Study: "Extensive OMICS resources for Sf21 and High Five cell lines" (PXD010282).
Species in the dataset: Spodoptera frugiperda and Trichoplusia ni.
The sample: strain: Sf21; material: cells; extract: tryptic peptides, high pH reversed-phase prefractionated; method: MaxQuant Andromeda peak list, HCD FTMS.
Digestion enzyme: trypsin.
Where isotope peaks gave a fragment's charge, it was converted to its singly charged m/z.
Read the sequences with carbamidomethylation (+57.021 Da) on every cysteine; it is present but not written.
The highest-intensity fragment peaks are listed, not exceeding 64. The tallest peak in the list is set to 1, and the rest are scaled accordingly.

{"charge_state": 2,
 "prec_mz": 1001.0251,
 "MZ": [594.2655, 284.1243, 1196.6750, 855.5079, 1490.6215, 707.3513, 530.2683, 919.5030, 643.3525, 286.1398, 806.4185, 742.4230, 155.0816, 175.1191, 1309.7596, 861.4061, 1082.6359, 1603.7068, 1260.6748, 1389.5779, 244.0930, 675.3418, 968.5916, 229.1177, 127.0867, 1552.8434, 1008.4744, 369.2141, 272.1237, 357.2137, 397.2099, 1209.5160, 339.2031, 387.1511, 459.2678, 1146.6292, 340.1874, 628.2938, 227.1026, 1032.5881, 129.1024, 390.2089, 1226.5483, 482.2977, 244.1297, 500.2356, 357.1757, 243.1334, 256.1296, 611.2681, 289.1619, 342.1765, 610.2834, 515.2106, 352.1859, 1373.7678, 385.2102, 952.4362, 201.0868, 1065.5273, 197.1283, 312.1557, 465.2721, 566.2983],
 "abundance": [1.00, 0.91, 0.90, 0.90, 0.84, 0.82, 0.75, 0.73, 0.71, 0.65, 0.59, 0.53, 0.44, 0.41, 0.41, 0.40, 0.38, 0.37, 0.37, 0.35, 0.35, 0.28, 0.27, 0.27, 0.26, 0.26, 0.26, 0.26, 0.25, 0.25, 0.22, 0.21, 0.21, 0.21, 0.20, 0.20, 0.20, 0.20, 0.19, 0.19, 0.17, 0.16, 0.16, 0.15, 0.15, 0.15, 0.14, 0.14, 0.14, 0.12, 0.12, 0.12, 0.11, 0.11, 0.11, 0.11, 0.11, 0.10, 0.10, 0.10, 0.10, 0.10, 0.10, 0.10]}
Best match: IDGVDQLNNILVIGM[+15.9949]TNR
Assignment confidence: high
Calculated monoisotopic mass: 2000.0361 Da
Matched intensity: 62%
Backbone bonds with an ion: 15 of 17
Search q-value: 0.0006
Precursor neutral mass: 2000.036 Da
Order not shown by the fragments: I1-D2, G14-M15
Interpreted peaks:
mz,ion
175.1191,y1
229.1177,b2
272.1237,int(DGV)
286.1398,b3
289.1619,y2
342.1765,int(LNN)
357.1757,int(DQL)
357.2137,a4
385.2102,b4
387.1511,int(DGVD)
390.2089,y3
500.2356,b5
530.2683,y5-CH4SO
594.2655,y5
610.2834,b6-H2O
611.2681,b6-NH3
628.2938,b6
643.3525,y6-CH4SO
707.3513,y6
742.4230,y7-CH4SO
806.4185,y7
855.5079,y8-CH4SO
919.5030,y8
952.4362,b9-NH3
968.5916,y9-CH4SO
1032.5881,y9
1065.5273,b10-NH3
1082.6359,y10-CH4SO
1146.6292,y10
1196.6750,y11-CH4SO
1260.6748,y11
1309.7596,y12-CH4SO
1373.7678,y12
1552.8434,y14-CH4SO